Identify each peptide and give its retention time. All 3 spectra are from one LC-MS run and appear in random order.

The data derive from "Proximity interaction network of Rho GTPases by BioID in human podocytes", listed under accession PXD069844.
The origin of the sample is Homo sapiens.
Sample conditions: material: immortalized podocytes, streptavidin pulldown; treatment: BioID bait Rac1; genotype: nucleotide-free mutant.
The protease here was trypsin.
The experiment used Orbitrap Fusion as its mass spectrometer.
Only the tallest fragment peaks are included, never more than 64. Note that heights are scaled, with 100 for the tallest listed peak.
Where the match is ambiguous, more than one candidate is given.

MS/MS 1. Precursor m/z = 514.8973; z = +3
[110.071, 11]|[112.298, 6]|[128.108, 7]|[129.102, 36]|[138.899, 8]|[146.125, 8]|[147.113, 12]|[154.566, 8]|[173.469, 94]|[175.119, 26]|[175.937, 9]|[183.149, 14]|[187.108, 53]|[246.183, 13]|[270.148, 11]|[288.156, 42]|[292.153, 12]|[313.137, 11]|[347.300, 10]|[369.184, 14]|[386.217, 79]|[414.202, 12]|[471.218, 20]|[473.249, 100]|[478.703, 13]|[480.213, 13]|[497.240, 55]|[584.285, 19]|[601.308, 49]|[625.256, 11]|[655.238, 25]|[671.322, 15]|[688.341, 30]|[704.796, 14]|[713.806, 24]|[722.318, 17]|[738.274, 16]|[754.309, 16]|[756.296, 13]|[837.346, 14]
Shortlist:
* VN[+0.9840]GHSEETSQSPNR: 95%
Interpreted peaks: 175.119 y1+ +R, 386.217 y3+ +PN, 473.249 y4+ +S, 601.308 y5+ +Q, 688.341 y6+ +S, 722.318 y13++, 625.256 b6+, 313.137 b6++, 754.309 b7+ +E, 369.184 y3-NH3+, 584.285 y5-NH3+, 292.153 y5-H2O++, 671.322 y6-NH3+, 713.806 y13-NH3++, 837.346 b8-H2O+, 187.108 a2+, 110.071 imm(H)
Eluted at 24.7 min

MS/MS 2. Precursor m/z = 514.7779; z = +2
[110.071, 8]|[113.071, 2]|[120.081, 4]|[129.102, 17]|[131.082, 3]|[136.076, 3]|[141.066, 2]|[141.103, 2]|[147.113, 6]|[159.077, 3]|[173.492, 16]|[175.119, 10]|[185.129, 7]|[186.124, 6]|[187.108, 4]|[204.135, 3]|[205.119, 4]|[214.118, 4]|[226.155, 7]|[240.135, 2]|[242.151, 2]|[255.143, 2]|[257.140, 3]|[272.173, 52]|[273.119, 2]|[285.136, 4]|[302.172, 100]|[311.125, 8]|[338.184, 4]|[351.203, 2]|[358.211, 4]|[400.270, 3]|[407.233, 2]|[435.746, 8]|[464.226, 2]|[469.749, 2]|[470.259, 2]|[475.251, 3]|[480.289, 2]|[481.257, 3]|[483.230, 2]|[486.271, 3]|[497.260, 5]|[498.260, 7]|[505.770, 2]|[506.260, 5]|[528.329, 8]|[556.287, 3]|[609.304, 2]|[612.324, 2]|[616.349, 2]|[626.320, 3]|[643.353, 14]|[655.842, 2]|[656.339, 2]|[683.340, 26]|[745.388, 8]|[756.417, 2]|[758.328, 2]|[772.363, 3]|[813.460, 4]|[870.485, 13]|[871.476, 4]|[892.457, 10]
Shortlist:
* GTGGIDQKPR: 99%
Interpreted peaks: 175.119 y1+ +R, 272.173 y2+ +P, 400.270 y3+ +K, 528.329 y4+ +Q, 643.353 y5+ +D, 813.460 y7+ +GI, 407.233 y7++, 870.485 y8+ +G, 435.746 y8++, 486.271 y9++ +T, 159.077 b2+ +GT, 273.119 b4+ +GG, 255.143 y2-NH3+, 626.320 y5-NH3+, 141.066 b2-H2O+, 131.082 a2+, 505.770 p-H2O++, 506.260 p-NH3++
Eluted at 39.0 min

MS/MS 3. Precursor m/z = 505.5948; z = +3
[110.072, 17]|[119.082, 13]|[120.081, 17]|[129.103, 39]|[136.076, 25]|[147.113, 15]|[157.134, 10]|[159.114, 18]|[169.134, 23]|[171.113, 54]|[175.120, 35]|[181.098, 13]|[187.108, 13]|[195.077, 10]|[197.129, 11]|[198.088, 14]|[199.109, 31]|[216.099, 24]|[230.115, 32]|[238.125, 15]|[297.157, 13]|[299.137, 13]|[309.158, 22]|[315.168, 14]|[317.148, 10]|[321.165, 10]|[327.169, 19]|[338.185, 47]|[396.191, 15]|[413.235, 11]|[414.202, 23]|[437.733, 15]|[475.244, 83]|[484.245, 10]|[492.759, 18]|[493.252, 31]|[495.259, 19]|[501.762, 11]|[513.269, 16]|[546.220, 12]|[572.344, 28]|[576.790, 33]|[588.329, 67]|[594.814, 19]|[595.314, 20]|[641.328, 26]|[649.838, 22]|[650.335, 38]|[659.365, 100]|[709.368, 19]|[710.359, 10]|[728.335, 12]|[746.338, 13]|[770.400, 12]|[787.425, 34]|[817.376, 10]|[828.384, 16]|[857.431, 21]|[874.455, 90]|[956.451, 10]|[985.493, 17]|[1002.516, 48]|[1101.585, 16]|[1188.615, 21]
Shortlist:
* PTQSVQSQALHYR: 99%
Interpreted peaks: 175.120 y1+ +R, 338.185 y2+ +Y, 475.244 y3+ +H, 238.125 y3++, 588.329 y4+ +L, 659.365 y5+ +A, 787.425 y6+ +Q, 874.455 y7+ +S, 437.733 y7++, 1002.516 y8+ +Q, 501.762 y8++, 1101.585 y9+ +V, 1188.615 y10+ +S, 594.814 y10++, 709.368 y12++ +TQ, 199.109 b2+ +PT, 327.169 b3+ +Q, 414.202 b4+ +S, 513.269 b5+ +V, 641.328 b6+ +Q, 770.400 y6-NH3+, 857.431 y7-NH3+, 985.493 y8-NH3+, 492.759 y8-H2O++, 493.252 y8-NH3++, 649.838 y11-H2O++, 650.335 y11-NH3++, 181.098 b2-H2O+, 309.158 b3-H2O+, 396.191 b4-H2O+, 495.259 b5-H2O+, 171.113 a2+, 159.114 internal SV-CO, 187.108 internal SV, 198.088 internal QS-H2O, 216.099 internal QS, 230.115 internal TQ, 297.157 internal QSV-H2O, 299.137 internal TQS-H2O, 315.168 internal QSV, 317.148 internal TQS, 110.072 imm(H), 136.076 imm(Y), 595.314 y10++ M+1
Eluted at 48.9 min